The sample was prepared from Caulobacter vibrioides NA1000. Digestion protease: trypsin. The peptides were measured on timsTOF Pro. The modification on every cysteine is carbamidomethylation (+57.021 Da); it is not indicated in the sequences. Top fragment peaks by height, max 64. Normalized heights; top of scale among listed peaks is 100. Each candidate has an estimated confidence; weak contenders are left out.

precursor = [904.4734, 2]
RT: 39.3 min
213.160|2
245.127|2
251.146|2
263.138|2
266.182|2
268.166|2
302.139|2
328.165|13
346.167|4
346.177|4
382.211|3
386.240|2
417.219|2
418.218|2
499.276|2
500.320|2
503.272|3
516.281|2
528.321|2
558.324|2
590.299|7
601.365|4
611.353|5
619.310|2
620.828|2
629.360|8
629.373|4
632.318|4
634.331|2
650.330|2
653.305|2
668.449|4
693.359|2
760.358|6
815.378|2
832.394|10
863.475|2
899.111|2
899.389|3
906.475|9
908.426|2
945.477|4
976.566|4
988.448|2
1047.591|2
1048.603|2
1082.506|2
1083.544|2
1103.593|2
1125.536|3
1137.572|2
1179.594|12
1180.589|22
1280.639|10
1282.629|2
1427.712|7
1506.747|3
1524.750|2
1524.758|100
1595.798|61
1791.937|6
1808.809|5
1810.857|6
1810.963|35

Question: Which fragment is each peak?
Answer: {"1524.758": "y13", "1595.798": "y14", "328.165": "int(PFT-18)", "1179.594": "y10", "1280.639": "y11", "832.394": "y7", "629.360": "b6", "590.299": "y10^2+", "1427.712": "y12", "611.353": "b6-18", "945.477": "y8", "346.177": "int(PFT)", "632.318": "y5", "976.566": "b9", "1506.747": "y13-18", "503.272": "y4", "1048.603": "b10 M+1", "245.127": "int(PF)", "815.378": "y7-17", "1047.591": "b10", "266.182": "b3-18", "213.160": "b2", "268.166": "int(VAP)", "528.321": "b5", "500.320": "a5", "863.475": "b8"}

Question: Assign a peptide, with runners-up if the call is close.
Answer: {"LVAPFTPHLAEEAWAR": 0.99}

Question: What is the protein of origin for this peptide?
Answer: Leucine--tRNA ligase (leuS, B8GW27), residues 761 to 776.

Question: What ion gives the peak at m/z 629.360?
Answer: m/z 629.360 corresponds to b6, i.e. the first 6 residues (LVAPFT), charge 1+.